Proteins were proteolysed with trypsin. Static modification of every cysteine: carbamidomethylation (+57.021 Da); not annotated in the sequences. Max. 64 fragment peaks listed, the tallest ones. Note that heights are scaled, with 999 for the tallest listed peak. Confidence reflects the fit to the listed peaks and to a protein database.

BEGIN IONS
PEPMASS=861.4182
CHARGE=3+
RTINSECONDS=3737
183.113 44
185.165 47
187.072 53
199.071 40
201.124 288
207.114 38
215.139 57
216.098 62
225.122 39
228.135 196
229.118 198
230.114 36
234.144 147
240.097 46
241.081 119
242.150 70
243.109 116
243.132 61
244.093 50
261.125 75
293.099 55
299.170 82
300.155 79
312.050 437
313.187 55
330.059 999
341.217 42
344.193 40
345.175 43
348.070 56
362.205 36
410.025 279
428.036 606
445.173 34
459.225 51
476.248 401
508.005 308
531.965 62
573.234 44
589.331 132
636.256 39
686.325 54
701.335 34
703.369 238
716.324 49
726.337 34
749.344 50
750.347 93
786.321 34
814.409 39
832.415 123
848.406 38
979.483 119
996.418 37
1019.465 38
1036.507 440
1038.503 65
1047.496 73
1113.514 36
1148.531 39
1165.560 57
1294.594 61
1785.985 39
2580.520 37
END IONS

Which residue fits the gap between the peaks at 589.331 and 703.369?
A gap of 114.038 fits asparagine (N), residue mass 114.043.

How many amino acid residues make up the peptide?
23 amino acid residues.

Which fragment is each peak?
234.144 y2+ +SK
362.205 y3+ +Q
476.248 y4+ +N
589.331 y5+ +I
703.369 y6+ +N
832.415 y7+ +E
979.483 y8+ +F
1036.507 y9+ +G
1165.560 y10+ +E
1294.594 y11+ +E
1038.503 y18++
636.256 b6+
749.344 b7+ +I
848.406 b8+ +V
1047.496 b10+ +QA
344.193 y3-H2O+
345.175 y3-NH3+
459.225 y4-NH3+
230.114 y4-NH3++
814.409 y7-H2O+
1019.465 y9-NH3+
1148.531 y10-NH3+
207.114 a2+
299.170 int. VQA
300.155 int. GEI
313.187 int. QAL
341.217 int. IVQ

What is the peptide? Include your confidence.
FSSQGEIVQALQEEGFENINQSK, probability 0.99

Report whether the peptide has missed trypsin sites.
None present.

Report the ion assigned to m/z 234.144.
mz=234.144; ion=y2+; description=the last 2 residues (SK), charge 1+

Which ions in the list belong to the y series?
y2, y3, y4, y5, y6, y7, y8, y9, y10, y11 and y18.